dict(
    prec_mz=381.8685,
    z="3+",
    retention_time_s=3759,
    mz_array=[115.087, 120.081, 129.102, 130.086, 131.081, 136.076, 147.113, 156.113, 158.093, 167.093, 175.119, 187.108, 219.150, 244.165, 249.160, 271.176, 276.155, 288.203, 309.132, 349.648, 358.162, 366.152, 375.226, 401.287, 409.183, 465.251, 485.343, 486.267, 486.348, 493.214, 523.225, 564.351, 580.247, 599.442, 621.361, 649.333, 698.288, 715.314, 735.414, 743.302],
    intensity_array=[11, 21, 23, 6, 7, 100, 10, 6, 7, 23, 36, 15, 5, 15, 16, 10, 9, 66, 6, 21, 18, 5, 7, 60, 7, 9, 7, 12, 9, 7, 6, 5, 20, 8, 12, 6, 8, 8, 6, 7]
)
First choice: DVH(cam)NGYILR
Est. probability: 60%
Alternatives: (cam)-DVHNGYILR 10%
Too few site-determining ions to place the modification firmly.
Matched peaks for the leading candidate: 175.119 y1 +R | 288.203 y2 +L | 401.287 y3 +I | 564.351 y4 +Y | 735.414 y6 +NG | 465.251 y7 2+ +H(cam) | 409.183 b3 +DVH(cam) | 523.225 b4 +N | 580.247 b5 +G | 158.093 y1-NH3 | 271.176 y2-NH3 | 187.108 a2 | 309.132 int. H(cam)N | 366.152 int. H(cam)NG | 136.076 imm(Y)

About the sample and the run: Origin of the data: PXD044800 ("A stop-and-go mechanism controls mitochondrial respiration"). Sample species: Saccharomyces cerevisiae. Mitochondria solubilised in digitonin for blue-native PAGE slices, or in Laemmli buffer for SDS-PAGE sections; in-gel tryptic digestion; nano-LC C18 reversed phase; Orbitrap Exploris 480, positive mode, data-dependent HCD MS/MS, label-free. Sample details: material: mitochondria. enzyme=trypsin. The mass spectrometer was Orbitrap Exploris 480.